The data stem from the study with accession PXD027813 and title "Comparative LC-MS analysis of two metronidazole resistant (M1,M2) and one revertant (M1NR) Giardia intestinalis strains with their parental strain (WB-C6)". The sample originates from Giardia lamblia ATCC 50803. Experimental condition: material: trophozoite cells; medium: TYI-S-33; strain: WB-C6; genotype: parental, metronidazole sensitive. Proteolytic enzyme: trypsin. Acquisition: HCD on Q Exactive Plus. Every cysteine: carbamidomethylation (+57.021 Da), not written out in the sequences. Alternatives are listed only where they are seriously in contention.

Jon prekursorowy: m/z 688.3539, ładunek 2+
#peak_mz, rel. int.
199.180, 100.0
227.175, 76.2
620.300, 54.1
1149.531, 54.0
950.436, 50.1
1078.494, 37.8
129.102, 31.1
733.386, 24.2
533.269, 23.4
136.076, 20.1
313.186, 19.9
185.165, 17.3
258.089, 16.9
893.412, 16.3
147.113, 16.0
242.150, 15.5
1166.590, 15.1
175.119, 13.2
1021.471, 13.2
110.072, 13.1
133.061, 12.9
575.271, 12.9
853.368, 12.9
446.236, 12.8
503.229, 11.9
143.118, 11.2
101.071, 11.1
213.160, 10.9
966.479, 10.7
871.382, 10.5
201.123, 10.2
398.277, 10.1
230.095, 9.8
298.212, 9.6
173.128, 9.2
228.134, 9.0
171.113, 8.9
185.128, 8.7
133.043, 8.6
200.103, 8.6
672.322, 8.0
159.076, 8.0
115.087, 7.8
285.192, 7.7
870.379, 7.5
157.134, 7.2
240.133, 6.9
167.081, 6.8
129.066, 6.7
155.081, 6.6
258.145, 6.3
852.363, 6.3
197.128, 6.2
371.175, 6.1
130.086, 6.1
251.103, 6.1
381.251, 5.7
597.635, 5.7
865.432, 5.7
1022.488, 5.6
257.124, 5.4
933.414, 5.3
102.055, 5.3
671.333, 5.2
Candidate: LLAGAGCISSGNQK
Reliability: 99%
Next best: none
Mods: only the fixed ones
Error: +0.5 ppm
Protein's organism: Giardia intestinalis
Peptide ends: one end was not made by the enzyme
Matched peaks: Q immonium = 101.071, int. AG = 129.066, y1-H2O = 129.102, y1-NH3 = 130.086, C(cam) immonium = 133.043, y1 = 147.113, int. LA-CO = 157.134, int. IS-CO = 173.128, int. LA = 185.128, a2 = 199.180, int. AGA = 200.103, int. IS = 201.123, b2 = 227.175, int. LAG = 242.150, int. AGAG = 257.124, y2-NH3 = 258.145, b3 = 298.212, int. LAGA = 313.186, y4 = 446.236, y5 = 533.269, y12++ = 575.271, y6 = 620.300, y7 = 733.386, y8 = 893.412, y9-NH3 = 933.414, y9 = 950.436, y10 = 1021.471, y11 = 1078.494, y12 = 1149.531